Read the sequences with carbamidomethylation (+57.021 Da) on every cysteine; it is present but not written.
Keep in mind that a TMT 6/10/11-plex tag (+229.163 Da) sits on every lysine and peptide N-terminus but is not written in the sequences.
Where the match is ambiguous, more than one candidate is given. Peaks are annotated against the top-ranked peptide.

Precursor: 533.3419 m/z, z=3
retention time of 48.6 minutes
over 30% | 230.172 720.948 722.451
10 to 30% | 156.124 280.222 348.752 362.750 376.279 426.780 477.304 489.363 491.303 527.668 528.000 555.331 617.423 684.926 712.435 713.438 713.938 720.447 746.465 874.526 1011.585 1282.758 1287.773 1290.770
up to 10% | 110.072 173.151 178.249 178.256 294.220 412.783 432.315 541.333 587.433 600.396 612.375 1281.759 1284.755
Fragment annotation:
mz,ion
110.072,Imm-H
230.172,tag ion
294.220,b1++
362.750,b2++
376.279,y1+
426.780,b3++
489.363,y2+
491.303,b4++
527.668,parent-NH3+++
528.000,parent-NH3+++ isotope
555.331,b5++
587.433,b1+
600.396,y3-NH3+
617.423,y3+
746.465,y4+
874.526,y5+
1011.585,y6+
Call: KHQEQLK (very high, 99%)
Modified residues: only the fixed ones
Calculated mass: 1596.9920 Da
Precursor error: +7.4 ppm
Intensity explained: 41%
Bond coverage: 6 of 6
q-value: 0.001
Protein's organism: Desulfitobacterium hafniense
Observed mass: 1597.004 Da
Residues whose order the peaks leave open: none

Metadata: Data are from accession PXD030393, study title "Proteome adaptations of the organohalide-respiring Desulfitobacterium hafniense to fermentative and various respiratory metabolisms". Sampled organism(s): Desulfitobacterium hafniense DCB-2. Recorded for this sample: strain: DCB-2; material: cells; extract: OFF-Gel peptide fraction; fraction: 11. Cleavage enzyme: trypsin. Instrument: Orbitrap Fusion Lumos; fragmentation: HCD.